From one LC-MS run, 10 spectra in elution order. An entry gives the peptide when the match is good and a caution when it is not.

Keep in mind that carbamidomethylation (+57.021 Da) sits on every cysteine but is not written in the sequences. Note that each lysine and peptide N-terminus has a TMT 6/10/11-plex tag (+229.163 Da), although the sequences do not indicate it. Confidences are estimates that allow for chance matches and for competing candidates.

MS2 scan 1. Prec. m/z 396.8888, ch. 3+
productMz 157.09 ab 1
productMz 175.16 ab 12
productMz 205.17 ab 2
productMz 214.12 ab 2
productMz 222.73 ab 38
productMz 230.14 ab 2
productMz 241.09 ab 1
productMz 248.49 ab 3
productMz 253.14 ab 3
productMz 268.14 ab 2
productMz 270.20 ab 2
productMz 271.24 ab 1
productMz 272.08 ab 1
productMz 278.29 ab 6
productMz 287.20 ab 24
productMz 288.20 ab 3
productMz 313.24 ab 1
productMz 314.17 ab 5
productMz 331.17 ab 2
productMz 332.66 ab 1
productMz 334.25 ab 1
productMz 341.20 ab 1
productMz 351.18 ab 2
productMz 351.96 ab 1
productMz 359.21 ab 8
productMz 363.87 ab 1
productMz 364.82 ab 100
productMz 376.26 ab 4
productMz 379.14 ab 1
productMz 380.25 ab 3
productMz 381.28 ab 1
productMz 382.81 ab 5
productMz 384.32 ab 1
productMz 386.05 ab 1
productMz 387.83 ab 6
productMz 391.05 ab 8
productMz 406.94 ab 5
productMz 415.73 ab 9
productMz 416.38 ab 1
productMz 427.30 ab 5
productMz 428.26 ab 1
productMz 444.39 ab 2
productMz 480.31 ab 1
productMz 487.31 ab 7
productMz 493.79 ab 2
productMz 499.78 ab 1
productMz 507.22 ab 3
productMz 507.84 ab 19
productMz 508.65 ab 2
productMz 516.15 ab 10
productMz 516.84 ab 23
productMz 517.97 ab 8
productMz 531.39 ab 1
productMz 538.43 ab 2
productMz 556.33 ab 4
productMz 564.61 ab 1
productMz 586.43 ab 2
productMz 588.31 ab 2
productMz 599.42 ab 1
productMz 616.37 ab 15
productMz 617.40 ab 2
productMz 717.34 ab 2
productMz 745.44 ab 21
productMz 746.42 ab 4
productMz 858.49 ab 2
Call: no reliable match
Precursor neutral mass: 1187.645 Da

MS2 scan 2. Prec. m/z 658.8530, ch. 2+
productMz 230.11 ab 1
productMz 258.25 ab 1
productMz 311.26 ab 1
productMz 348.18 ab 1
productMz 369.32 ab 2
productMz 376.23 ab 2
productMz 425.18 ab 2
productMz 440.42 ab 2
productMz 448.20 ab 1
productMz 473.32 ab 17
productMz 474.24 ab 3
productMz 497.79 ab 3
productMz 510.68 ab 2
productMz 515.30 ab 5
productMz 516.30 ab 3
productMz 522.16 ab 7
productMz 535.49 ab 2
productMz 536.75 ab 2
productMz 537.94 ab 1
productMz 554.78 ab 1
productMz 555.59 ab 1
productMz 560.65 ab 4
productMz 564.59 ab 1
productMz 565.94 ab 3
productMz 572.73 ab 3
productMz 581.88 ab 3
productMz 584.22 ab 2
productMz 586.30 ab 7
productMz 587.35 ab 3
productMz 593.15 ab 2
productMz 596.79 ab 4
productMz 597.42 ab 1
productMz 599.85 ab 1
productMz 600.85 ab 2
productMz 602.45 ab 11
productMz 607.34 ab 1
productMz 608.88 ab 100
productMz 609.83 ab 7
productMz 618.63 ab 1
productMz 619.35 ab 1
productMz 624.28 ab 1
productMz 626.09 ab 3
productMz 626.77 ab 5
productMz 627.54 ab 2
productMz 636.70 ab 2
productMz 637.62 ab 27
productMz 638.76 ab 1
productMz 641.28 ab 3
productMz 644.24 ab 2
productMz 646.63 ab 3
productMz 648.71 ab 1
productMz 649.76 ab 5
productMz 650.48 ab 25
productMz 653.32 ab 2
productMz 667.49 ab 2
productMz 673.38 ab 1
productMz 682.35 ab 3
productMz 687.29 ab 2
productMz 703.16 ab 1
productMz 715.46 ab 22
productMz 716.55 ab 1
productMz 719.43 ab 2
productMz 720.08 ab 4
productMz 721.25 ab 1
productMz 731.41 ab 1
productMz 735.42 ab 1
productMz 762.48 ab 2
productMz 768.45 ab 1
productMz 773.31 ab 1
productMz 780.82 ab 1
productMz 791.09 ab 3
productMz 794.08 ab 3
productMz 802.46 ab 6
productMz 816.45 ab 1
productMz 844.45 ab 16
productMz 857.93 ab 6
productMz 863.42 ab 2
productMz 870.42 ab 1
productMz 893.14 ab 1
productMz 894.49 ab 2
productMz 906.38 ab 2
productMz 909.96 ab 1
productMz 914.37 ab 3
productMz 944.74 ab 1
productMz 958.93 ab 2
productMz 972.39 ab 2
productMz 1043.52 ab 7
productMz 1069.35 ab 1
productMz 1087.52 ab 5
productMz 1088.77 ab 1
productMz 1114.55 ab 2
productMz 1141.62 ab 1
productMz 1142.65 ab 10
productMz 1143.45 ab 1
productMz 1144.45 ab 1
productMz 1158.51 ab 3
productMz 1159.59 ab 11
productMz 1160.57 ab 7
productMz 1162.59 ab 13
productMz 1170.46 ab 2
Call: EDQELAQVR
Probability correct: 85%
Modified residues: only the fixed ones; Monoisotopic mass: 1315.6935 Da; Precursor neutral mass: 1315.691 Da; Order not shown by the fragments: E1-D2, A6-Q7
Assignments: {"473.32": "y4", "586.30": "y5", "715.46": "y6", "474.24": "b2", "602.45": "b3", "844.45": "b5", "1043.52": "b7", "1142.65": "b8", "587.35": "y5+i", "716.55": "y6+i"}

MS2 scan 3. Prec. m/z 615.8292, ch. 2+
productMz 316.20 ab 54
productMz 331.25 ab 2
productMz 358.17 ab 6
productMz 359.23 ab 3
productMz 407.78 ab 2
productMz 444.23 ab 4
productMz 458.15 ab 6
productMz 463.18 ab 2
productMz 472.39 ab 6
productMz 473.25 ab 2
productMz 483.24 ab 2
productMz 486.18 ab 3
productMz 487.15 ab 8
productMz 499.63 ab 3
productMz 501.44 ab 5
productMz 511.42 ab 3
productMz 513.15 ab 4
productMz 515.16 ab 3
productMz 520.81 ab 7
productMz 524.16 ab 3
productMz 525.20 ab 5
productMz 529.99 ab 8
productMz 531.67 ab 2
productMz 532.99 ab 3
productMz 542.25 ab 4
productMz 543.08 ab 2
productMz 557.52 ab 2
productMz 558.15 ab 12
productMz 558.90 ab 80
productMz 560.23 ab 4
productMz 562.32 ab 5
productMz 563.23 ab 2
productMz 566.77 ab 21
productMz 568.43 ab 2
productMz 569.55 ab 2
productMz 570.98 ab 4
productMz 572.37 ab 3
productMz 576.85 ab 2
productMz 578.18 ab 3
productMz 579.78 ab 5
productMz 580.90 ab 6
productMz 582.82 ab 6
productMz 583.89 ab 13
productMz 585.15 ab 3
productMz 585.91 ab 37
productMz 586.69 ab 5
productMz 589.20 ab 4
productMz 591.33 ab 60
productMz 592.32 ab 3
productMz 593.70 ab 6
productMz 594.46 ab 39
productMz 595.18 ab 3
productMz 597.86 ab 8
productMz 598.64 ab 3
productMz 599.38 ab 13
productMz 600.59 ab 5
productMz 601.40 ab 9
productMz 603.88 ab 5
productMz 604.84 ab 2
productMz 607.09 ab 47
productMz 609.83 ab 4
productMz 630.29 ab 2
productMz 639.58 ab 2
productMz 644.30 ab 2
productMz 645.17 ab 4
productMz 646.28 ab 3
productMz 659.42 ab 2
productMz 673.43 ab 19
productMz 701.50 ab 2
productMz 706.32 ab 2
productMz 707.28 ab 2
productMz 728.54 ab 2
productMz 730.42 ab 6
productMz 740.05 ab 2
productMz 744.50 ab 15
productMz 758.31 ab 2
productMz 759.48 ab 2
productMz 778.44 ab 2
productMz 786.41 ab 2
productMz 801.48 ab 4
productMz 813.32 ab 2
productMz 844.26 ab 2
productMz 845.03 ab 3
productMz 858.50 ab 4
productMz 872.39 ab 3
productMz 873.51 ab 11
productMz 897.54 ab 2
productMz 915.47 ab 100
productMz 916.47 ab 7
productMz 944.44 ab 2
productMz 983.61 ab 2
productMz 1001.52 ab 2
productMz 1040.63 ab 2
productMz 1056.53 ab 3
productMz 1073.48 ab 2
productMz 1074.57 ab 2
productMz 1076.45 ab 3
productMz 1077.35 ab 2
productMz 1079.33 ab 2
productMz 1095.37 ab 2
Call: ELEEQPTR
Probability correct: 55%
Precursor neutral mass: 1229.644 Da
Assignments: {"630.29": "y5", "759.48": "y6", "872.39": "y7", "472.39": "b2", "601.40": "b3", "730.42": "b4", "858.50": "b5", "1056.53": "b7", "483.24": "y4-H2O", "444.23": "a2", "607.09": "prec-H2O(2+)", "473.25": "b2+i"}

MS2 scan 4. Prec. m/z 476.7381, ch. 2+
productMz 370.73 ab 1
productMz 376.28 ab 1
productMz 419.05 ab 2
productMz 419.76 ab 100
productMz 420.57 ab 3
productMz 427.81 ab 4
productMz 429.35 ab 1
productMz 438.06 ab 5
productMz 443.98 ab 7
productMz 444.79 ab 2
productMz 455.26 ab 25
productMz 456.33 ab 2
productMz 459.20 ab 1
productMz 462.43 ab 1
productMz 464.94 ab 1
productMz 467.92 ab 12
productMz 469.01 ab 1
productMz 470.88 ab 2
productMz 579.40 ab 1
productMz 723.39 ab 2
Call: no reliable match
Precursor neutral mass: 951.462 Da

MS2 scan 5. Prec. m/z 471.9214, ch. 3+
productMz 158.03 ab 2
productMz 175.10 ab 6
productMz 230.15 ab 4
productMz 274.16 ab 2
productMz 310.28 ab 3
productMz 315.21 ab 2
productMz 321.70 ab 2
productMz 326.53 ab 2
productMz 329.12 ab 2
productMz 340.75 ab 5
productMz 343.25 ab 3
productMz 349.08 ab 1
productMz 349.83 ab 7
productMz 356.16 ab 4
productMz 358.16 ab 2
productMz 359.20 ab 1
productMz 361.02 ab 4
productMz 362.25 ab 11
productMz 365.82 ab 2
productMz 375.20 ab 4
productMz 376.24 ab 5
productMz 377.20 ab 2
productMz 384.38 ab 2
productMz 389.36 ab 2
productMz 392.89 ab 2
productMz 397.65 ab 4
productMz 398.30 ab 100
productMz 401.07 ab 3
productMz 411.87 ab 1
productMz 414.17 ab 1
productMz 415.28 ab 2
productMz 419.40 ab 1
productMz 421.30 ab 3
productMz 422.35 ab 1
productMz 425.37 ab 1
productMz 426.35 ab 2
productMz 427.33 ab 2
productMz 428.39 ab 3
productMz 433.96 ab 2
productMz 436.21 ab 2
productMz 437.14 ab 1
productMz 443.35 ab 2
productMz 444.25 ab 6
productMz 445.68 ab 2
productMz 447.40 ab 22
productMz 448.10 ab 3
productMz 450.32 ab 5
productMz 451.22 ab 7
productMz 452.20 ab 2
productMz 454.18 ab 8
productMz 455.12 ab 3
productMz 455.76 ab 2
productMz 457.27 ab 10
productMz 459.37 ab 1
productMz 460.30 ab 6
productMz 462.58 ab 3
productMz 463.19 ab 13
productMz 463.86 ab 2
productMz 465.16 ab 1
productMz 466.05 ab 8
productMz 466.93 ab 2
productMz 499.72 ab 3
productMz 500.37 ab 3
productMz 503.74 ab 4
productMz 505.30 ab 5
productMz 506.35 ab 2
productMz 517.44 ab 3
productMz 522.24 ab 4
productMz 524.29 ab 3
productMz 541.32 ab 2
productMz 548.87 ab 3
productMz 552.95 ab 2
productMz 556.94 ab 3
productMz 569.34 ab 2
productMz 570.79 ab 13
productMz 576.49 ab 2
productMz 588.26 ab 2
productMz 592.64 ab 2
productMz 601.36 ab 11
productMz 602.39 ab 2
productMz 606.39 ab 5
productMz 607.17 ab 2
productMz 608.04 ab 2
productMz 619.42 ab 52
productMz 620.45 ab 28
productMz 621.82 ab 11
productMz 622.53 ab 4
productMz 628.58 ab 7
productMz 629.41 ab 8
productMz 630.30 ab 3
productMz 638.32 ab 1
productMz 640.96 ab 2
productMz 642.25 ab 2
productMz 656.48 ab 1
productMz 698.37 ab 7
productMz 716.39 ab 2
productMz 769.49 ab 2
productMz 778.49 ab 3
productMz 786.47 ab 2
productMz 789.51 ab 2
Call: YMRDPTFVR
Probability correct: 98%
Modified residues: only the fixed ones; Monoisotopic mass: 1412.7437 Da; Precursor neutral mass: 1412.742 Da; Order not shown by the fragments: Y1-M2, R3-D4
Assignments: {"175.10": "y1", "274.16": "y2", "421.30": "y3", "522.24": "y4", "619.42": "y5", "524.29": "b2", "398.30": "b4(2+)", "570.79": "b7(2+)", "601.36": "y5-H2O", "602.39": "y5-H2O+i"}

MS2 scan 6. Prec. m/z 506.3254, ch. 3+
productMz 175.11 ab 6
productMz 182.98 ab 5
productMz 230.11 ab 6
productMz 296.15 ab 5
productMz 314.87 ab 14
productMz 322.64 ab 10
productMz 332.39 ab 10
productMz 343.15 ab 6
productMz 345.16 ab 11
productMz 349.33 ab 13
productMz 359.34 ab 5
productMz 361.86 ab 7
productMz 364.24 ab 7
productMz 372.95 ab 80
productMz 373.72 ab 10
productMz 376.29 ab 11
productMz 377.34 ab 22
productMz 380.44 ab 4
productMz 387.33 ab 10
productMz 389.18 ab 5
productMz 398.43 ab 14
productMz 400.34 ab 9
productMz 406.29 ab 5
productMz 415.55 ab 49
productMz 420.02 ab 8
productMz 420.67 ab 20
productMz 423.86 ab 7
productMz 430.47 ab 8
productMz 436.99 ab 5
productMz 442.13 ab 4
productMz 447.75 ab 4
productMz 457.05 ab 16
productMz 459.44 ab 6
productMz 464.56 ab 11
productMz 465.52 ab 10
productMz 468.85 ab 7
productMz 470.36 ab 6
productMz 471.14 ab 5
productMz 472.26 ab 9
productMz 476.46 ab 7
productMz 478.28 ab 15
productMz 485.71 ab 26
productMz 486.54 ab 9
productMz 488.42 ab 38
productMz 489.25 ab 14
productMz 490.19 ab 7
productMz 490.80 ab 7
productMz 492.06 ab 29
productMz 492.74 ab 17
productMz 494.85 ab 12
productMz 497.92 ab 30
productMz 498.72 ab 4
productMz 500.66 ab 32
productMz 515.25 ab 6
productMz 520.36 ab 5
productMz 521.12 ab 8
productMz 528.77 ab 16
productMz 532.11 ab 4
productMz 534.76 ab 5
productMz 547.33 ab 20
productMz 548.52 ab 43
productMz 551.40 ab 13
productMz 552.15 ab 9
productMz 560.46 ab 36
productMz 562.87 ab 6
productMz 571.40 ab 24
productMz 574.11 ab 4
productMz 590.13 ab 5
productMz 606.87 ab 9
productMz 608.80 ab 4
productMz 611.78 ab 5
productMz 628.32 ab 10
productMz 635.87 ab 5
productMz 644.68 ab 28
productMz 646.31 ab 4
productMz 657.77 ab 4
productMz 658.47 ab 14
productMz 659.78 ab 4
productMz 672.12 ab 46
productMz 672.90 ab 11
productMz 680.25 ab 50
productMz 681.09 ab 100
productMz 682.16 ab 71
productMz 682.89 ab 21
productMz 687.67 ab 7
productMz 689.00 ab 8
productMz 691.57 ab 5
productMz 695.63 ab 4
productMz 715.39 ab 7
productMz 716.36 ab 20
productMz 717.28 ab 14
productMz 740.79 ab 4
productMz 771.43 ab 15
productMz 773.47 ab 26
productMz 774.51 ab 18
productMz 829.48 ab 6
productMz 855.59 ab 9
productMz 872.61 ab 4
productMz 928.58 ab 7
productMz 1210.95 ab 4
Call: no confident match
Precursor neutral mass: 1515.954 Da

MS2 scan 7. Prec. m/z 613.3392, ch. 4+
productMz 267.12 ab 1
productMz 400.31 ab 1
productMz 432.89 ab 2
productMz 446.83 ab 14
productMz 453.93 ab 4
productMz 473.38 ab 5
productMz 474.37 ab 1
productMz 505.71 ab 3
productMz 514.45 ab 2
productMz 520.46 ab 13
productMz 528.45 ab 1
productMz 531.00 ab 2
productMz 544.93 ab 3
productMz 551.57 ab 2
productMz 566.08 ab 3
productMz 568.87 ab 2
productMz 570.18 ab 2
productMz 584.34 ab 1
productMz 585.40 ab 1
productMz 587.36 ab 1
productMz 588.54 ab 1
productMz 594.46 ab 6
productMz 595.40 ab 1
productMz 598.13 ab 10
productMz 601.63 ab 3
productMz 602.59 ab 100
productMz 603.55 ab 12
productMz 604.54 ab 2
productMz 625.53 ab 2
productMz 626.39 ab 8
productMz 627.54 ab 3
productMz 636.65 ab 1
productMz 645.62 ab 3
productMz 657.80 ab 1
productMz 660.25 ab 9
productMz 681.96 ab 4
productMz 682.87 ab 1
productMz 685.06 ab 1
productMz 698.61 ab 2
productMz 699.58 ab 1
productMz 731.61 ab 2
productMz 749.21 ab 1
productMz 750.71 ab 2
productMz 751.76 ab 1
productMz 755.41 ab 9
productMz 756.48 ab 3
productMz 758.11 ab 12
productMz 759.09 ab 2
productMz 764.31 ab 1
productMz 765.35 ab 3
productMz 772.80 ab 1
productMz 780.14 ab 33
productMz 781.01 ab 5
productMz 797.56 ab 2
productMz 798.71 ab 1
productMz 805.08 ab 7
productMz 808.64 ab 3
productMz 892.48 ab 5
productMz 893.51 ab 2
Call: not identified
Precursor neutral mass: 2449.328 Da

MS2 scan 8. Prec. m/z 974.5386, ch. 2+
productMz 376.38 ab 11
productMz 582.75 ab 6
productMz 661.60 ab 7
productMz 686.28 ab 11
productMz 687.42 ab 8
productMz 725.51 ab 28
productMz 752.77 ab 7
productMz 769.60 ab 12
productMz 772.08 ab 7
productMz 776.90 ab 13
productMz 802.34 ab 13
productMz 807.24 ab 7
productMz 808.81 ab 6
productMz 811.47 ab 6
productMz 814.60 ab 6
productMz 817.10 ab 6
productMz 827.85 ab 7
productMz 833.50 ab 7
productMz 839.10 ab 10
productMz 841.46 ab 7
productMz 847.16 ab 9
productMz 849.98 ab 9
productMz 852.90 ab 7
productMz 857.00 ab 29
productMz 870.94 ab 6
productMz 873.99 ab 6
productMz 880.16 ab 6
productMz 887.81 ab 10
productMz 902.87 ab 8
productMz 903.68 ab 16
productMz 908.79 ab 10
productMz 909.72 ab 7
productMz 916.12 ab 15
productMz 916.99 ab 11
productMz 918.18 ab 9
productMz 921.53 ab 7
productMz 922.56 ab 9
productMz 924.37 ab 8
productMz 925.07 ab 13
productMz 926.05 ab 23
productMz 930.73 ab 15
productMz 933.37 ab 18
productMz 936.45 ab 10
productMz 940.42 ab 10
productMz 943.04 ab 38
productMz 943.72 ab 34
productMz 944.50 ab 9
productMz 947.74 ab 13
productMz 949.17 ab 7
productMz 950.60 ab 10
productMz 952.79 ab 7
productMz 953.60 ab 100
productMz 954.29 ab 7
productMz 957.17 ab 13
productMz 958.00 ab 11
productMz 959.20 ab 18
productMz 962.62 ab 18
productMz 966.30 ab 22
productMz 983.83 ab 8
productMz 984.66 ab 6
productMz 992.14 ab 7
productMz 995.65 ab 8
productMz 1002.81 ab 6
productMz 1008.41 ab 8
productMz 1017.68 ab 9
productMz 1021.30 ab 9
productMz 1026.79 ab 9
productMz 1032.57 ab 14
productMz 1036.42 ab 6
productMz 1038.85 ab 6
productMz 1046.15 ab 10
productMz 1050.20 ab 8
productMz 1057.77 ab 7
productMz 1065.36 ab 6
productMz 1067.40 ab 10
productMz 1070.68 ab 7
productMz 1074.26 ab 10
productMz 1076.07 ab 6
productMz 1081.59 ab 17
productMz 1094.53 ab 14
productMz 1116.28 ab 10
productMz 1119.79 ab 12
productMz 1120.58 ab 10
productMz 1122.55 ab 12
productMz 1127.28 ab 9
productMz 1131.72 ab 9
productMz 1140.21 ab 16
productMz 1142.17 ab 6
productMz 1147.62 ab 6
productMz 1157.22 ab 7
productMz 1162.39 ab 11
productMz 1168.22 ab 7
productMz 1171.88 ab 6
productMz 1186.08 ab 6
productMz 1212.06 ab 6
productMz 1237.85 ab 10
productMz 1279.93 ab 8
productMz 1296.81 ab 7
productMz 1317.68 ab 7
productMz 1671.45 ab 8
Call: not identified
Precursor neutral mass: 1947.063 Da

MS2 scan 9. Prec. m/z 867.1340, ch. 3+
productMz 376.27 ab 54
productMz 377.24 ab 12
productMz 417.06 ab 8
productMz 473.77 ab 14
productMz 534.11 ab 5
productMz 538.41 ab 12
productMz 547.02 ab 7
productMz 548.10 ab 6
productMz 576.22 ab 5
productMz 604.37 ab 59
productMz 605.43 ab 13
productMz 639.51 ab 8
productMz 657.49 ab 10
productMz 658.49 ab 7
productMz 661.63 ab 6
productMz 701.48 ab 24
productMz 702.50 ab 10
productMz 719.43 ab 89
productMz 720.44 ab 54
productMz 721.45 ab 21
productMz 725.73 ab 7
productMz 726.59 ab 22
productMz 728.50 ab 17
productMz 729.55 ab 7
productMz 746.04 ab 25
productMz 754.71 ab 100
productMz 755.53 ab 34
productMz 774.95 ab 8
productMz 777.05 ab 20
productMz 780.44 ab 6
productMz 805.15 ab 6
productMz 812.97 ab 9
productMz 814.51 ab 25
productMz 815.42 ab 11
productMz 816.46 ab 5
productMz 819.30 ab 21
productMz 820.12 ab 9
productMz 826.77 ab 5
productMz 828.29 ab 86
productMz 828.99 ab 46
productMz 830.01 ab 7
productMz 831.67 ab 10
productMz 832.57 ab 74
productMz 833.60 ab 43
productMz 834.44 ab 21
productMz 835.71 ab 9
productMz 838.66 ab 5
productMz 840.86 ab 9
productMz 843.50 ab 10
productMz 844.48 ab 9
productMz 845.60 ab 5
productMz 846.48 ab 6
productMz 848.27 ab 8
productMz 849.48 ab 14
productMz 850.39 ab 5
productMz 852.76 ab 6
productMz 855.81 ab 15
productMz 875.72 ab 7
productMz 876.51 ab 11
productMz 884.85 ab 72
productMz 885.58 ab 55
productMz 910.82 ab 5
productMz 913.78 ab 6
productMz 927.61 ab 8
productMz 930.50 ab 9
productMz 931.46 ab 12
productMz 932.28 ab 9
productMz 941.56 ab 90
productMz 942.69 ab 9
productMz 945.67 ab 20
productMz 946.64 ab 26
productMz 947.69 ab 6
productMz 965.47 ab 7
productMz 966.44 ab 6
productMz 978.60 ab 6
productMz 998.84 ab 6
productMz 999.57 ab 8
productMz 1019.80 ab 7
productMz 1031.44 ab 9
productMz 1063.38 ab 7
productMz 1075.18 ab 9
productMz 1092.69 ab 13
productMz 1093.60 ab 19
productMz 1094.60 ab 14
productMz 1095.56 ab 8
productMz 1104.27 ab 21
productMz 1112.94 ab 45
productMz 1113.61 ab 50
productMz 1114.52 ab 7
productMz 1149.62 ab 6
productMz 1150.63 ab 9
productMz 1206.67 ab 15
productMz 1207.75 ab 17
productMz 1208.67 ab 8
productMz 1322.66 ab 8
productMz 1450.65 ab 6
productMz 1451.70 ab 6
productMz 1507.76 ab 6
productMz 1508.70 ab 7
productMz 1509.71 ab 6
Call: no reliable match
Precursor neutral mass: 2598.380 Da

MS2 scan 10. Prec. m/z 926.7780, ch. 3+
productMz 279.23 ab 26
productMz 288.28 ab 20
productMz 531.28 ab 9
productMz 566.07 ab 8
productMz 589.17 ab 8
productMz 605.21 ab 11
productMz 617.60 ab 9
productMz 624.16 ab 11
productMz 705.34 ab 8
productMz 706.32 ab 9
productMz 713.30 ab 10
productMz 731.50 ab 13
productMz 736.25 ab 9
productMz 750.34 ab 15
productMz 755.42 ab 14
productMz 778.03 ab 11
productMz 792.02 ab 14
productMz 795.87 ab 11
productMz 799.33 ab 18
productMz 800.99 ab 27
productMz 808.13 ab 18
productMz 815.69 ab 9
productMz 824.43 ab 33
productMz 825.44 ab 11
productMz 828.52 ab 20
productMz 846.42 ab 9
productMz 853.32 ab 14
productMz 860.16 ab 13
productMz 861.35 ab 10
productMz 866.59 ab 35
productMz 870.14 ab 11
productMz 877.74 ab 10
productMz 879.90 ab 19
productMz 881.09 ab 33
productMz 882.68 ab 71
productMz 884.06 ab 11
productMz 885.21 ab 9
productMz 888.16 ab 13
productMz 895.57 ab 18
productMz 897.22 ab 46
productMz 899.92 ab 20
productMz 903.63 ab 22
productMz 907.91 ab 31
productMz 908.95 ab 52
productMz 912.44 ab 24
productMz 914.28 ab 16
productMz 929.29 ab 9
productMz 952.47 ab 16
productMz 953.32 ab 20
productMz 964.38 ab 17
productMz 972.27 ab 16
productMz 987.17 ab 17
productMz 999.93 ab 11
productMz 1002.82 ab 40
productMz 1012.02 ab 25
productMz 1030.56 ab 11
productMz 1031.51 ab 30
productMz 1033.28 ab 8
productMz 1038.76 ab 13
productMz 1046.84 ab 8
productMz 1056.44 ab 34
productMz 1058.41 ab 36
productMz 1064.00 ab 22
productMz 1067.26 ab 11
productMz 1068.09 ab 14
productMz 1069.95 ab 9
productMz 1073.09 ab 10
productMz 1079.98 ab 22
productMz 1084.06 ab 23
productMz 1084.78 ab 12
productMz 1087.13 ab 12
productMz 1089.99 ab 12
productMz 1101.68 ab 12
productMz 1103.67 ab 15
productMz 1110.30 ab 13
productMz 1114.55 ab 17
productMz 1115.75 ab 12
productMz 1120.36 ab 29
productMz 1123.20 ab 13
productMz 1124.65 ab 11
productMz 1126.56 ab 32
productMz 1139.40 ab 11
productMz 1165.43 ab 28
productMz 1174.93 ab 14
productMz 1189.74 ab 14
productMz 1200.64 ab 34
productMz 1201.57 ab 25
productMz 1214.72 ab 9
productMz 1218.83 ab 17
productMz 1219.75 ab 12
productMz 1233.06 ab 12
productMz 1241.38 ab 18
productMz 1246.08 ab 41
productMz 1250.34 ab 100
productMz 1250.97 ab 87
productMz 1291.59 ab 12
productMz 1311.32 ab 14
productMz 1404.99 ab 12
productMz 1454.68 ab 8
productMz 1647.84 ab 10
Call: unidentified
Precursor neutral mass: 2777.312 Da

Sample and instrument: The sample analysed here came from Homo sapiens. Sample details: fraction: 2. Cleaved with trypsin. These are CID spectra acquired on Orbitrap Fusion Lumos. Fragment tolerance: 0.5 m/z.